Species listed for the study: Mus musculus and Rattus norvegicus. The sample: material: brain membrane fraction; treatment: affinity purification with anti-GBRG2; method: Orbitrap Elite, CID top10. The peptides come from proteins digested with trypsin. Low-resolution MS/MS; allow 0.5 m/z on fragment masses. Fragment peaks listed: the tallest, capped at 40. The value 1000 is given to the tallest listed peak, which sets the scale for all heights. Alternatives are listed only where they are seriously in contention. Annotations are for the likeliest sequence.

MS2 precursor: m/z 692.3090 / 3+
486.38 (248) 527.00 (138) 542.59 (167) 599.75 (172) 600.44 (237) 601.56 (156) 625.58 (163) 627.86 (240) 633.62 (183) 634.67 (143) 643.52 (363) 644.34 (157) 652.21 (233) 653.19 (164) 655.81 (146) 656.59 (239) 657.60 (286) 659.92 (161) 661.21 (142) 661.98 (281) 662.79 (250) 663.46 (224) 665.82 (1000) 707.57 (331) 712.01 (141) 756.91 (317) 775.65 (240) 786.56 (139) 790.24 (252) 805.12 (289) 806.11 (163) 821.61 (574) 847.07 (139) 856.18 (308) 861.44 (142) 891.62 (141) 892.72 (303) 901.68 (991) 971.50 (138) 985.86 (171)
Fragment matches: {"661.98": "y6", "790.24": "y8", "856.18": "b7", "542.59": "b9(2+)", "599.75": "b10(2+)", "643.52": "b11(2+)", "707.57": "b13(2+)", "756.91": "b14(2+)", "821.61": "b15(2+)", "901.68": "b16(2+)"}
Proposed peptides:
- [+27.9949]-HPHDIIDDINSGAVEC[+57.0215]PAS	70%
- another sequence or form	30%
Measured neutral mass: 2073.905 Da